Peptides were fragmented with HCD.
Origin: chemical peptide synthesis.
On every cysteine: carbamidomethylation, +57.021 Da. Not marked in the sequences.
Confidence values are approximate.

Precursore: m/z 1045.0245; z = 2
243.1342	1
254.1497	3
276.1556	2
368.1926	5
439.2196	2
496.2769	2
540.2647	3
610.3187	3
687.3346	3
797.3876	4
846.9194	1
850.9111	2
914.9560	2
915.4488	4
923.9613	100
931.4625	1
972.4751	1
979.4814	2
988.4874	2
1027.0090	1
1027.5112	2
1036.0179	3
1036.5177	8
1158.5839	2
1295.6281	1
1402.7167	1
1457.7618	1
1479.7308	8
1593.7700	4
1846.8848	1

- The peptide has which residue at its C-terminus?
  K (lysine).

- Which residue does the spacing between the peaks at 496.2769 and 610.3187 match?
  The residue matching the gap of 114.0418 is asparagine (N), residue mass 114.0429.

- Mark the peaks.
  y(2) (276.1556); y(3) (439.2196); y(4) (540.2647); y(5) (687.3346); y(9) (1158.5839); y(12) (1479.7308); y(13) (1593.7700); y(13)++ (797.3876); y(14)++ (846.9194); y(16)++ (923.9613); y(17)++ (988.4874); b(2) (243.1342); b(5) (496.2769); b(6) (610.3187); b(9) (931.4625); b(13) (1402.7167); y(16)-H2O++ (914.9560); y(16)-NH3++ (915.4488); y(17)-H2O++ (979.4814); b(10)-NH3 (1027.5112); p-H2O++ (1036.0179); p-NH3++ (1036.5177); int. PGV (254.1497); int. PGVN (368.1926)

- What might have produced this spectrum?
  LEPGVNPSHLMNLFTYEK
Assignment confidence: very high
Next best: none

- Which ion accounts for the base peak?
  You are looking at y(16)++ at m/z 923.9613, which corresponds to the last 16 residues (PGVNPSHLMNLFTYEK), charge 2+.